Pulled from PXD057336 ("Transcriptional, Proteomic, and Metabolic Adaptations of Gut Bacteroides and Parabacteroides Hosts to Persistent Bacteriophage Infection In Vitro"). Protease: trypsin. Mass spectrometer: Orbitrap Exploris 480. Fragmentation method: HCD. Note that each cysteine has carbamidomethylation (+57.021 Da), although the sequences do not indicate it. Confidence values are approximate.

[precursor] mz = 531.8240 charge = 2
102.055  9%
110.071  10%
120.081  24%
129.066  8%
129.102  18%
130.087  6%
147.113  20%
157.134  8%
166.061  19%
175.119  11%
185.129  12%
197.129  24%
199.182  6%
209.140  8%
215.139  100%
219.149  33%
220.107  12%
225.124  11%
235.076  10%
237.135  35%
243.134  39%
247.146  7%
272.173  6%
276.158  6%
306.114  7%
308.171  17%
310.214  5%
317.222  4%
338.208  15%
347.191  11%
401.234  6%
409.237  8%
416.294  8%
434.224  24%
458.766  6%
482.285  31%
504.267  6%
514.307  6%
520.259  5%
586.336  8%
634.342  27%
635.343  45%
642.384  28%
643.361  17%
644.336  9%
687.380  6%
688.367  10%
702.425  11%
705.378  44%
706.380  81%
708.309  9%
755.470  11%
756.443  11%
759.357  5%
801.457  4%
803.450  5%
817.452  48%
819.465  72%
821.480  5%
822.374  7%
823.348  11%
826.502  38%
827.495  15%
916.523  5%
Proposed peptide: VHAIPEVGIK
How sure: 90%
Modifications: none
Elemental formula: C49H83N13O13
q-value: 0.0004
Observed mass: 1061.633 Da
Residues whose order the peaks leave open: P5-E6
Marked peaks:
102.055,immonium E
110.071,immonium H
129.102,y1-H2O
130.087,y1-NH3
147.113,y1
209.140,a2
237.135,b2
308.171,b3
317.222,y3
416.294,y4
458.766,b9 2+
482.285,y9 2+
642.384,y6
755.470,y7
803.450,b8
826.502,y8
916.523,b9
Likely co-fragmented peptide: EIIATVSAEK, 2+, precursor 530.80. Ions: b2 243.134, y3 347.191, y4 434.224, y6 634.342, y7 705.378